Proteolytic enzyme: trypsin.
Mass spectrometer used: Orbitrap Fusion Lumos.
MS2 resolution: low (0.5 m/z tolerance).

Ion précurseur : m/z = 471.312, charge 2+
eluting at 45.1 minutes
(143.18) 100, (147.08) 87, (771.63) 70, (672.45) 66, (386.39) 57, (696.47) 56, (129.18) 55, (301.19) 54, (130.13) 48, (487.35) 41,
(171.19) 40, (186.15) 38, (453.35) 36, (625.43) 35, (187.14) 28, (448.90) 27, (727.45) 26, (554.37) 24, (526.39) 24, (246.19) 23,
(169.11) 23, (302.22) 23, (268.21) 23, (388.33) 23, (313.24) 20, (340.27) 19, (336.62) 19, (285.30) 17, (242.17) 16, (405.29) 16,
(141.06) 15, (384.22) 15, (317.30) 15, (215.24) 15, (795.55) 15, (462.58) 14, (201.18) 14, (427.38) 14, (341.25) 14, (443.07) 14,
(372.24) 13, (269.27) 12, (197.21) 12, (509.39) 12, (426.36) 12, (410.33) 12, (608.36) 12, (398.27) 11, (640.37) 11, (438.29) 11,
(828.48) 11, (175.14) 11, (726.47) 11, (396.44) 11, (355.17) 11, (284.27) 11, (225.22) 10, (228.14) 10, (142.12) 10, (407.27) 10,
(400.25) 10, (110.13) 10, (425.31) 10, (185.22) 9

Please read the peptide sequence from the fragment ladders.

The neutral mass is 940.609 Da for the 2+ precursor at m/z 471.312.

The y series goes from the C-terminus, and its starting value is water plus a proton (19.018):
y1 147.08: +128.06 = K/Q
y2 246.19: +99.11 = V
y3 317.30: +71.11 = A
y4 388.33: +71.03 = A
y5 487.35: +99.02 = V
y6 672.45: +185.10 = K(+57.02)
y7 771.63: +99.18 = V
Delta mass, final y ion to intact peptide (MH+): 169.99 = a gap (could be A + V, or G + L/I, in either order)

From the N-terminus, the b series, with one proton (1.007) as its origin:
b2 171.19: +170.18 = a gap (could be A + V, or G + L/I, in either order)
b? 554.37: +383.18 = a gap, left open
b? 625.43: +71.06 = A
b? 696.47: +71.04 = A
b? 795.55: +99.08 = V
Subtract the last b ion from the whole peptide (MH+, less water): 128.06 = K/Q

Together the steps give (170.18 Da)VK[Carbamidomethyl]VAAV(K/Q), with each open stretch written as its mass.

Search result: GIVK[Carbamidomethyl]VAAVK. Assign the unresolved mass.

Gap 170.18 -> GI (170.106)
Peptide mass: 940.607 Da (calculated).

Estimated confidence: 90%
Peak assignments: {"a2": 143.18, "y1": 147.08, "y7": 771.63, "y6": 672.45, "y7^2": 386.39, "b7": 696.47, "y1-H2O": 129.18, "y5": 487.35, "b2": 171.19, "b6": 625.43, "b5": 554.37, "y2": 246.19, "y4": 388.33, "a3": 242.17, "y3": 317.30, "b8": 795.55, "prec-H2O^2": 462.58, "y8^2": 443.07, "b6-NH3": 608.36, "b4-NH3": 438.29, "y2-H2O or b4^2": 228.14}